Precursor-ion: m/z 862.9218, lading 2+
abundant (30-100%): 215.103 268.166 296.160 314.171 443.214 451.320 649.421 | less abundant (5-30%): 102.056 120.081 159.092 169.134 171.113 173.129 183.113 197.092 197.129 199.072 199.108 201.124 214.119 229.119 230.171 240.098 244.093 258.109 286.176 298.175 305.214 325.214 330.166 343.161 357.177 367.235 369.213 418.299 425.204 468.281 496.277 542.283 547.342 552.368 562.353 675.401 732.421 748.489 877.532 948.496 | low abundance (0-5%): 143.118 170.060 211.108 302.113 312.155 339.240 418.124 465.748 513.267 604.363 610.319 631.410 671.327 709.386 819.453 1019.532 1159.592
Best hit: [TMTpro]-LEGAGSEAGTLWDD
Certainty: 85%
Modifications: a TMTpro tag on the N-terminus; Elemental formula: C68[13C]7H114N16[15N]2O28; Theoretical neutral mass: 1723.8225 Da; Mass error: +3.8 ppm; Backbone bonds with an ion: 8 of 13; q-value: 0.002; Neutral mass: 1723.829 Da; Stretches of unproven order: G9-D14
Explained peaks: immonium E = 102.056, immonium W = 159.092, tag ion = 305.214, b1 = 418.299, b2 = 547.342, b3 = 604.363, b4 = 675.401, b5 = 732.421, b6 = 819.453, b7 = 948.496, b8 = 1019.532, b10-H2O = 1159.592

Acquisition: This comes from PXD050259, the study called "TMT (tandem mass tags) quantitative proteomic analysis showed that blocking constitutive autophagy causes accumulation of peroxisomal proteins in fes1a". The origin of the sample is Arabidopsis thaliana. The study asks how autophagy contributes to acquired thermotolerance in Arabidopsis lacking the HSP70 co-chaperone FES1a. atg7 and atg7 fes1a seedlings were heat-acclimated, exposed to lethal heat stress and allowed to recover for 24 h, with unstressed seedlings as controls, in three biological replicates. Proteomes were compared by TMT quantitative proteomics. Conditions of this sample: material: seedlings; medium: MS solid medium. Digestion protease: trypsin. The instrument in this experiment was Q Exactive HF; ions were fragmented by HCD.